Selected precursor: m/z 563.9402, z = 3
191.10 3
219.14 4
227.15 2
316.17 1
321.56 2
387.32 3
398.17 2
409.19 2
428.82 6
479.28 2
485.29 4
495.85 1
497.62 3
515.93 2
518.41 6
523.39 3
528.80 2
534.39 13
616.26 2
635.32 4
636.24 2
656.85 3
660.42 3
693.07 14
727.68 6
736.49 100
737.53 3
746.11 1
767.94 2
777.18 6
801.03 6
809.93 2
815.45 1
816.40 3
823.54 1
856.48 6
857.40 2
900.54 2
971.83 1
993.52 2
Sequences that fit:
* AFSDYIHPVC[Carbamidomethyl]LPDR (prob. 99%)
Modified residues: carbamidomethylation on C10
Intensity explained: 74%
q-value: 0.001
Protein: Prothrombin (F2, P00734)
Residues: 473-486
Protein's organism: Homo sapiens
Precursor neutral mass: 1688.799 Da
Residues whose order the peaks leave open: A1-F2, Y5-I6, P8-V9, C10-L11, P12-R14
Peak labels: 387.32 [y(3)]; 660.42 [y(5)]; 856.48 [y(7)]; 428.82 [y(7)++]; 993.52 [y(8)]; 497.62 [y(8)++]; 635.32 [y(10)++]; 693.07 [y(11)++]; 736.49 [y(12)++]; 219.14 [b(2)]; 515.93 [b(9)++]; 801.03 [y(13)-H2O++]; 534.39 [y(13)-H2O+++]; 816.40 [b(7)-H2O]; 191.10 [a(2)]; 857.40 [y(7) 13C]

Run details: The sample material stems from Homo sapiens. Recorded for this sample: material: blood plasma, immunodepleted of 14 abundant proteins. Digestion of the proteins employed trypsin. Spectra from LTQ Orbitrap Elite, fragmentation method CID. MS2 resolution: low (0.5 m/z tolerance).